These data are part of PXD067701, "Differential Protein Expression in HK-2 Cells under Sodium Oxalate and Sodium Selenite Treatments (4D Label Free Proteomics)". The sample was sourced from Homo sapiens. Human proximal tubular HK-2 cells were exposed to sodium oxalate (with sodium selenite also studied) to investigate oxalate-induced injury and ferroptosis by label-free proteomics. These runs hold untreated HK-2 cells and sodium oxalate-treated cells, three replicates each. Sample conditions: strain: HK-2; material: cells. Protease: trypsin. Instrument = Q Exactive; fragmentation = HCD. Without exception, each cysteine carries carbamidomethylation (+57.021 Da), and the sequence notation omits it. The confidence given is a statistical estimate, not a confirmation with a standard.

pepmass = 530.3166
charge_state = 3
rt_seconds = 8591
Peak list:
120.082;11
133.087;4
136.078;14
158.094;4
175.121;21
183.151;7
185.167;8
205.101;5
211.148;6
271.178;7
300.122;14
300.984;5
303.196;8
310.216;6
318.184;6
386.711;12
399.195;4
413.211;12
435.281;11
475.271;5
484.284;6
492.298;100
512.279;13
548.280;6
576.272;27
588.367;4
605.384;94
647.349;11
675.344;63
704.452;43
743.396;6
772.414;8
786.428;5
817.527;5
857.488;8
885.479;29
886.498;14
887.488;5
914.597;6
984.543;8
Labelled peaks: 175.121 y1, 435.281 y3, 492.298 y4, 605.384 y5, 303.196 y5^2, 704.452 y6, 817.527 y7, 914.597 y8, 399.195 b4, 512.279 b5, 675.344 b6, 885.479 b8, 984.543 b9, 158.094 y1-NH3, 271.178 y2-NH3, 475.271 y4-NH3, 588.367 y5-NH3, 484.284 a5, 647.349 a6, 857.488 a8, 183.151 internal PL-CO, 205.101 internal GF, 211.148 internal PL, 300.122 internal PSD, 310.216 internal PLV, 318.184 internal LGF, 413.211 internal PSDL, 576.272 internal PSDLY, 120.082 imm(F), 136.078 imm(Y)
Leading candidate: VPSDLYPLVLGFLR
Match confidence: almost certain
Modifications: none; Calculated mass: 1587.9025 Da; Mass error: +16.0 ppm; Share of listed intensity explained: 88%; Cleavages seen: 9 of 13; Protein match: Nucleolar and coiled-body phosphoprotein 1 (NOLC1, Q14978); Termini: one end was not made by the enzyme; Residues the ladder does not order: V1-D4, F12-L13